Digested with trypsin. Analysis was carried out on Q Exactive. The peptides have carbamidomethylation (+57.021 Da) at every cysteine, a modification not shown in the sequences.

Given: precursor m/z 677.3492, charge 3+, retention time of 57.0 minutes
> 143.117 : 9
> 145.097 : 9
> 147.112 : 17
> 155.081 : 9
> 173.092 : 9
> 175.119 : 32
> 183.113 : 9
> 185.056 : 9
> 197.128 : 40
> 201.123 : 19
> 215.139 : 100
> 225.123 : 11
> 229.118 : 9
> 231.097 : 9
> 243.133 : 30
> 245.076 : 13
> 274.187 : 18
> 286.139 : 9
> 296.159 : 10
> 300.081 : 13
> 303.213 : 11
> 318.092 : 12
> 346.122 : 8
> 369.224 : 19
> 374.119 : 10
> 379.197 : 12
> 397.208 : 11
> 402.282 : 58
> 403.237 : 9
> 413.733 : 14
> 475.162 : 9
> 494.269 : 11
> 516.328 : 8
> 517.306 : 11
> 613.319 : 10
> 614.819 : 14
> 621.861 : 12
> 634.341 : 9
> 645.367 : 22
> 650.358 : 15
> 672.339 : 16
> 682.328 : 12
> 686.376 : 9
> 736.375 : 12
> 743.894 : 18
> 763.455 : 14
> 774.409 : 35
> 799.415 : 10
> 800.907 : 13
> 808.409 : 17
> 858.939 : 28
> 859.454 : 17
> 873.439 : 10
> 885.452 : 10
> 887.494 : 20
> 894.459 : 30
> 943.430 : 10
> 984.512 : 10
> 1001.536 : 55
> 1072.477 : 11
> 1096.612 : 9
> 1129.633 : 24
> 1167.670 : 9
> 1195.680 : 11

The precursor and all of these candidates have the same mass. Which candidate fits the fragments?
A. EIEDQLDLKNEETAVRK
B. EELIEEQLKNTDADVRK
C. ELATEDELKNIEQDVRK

Result: C, ELATEDELKNIEQDVRK. b and y ions matched in the spectrum: 5 for A, 4 for B and 16 for C.

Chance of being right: 0.99
Identified fragments:
int(AT-CO): 145.097
y1+: 147.112
int(AT-H2O): 155.081
int(AT): 173.092
a2+: 215.139
b2-H2O+: 225.123
int(TE): 231.097
b2+: 243.133
int(ED): 245.076
b3-H2O+: 296.159
y2+: 303.213
int(TED): 346.122
int(EDE): 374.119
y6-NH3++: 379.197
b4-H2O+: 397.208
y3+: 402.282
int(TEDE): 475.162
y4+: 517.306
y10++: 621.861
y5+: 645.367
y11++: 686.376
y12++: 743.894
y6+: 774.409
y13-H2O++: 799.415
y13++: 808.409
y14++: 858.939
y15-H2O++: 885.452
y7+: 887.494
y15++: 894.459
y8-NH3+: 984.512
y8+: 1001.536
y9+: 1129.633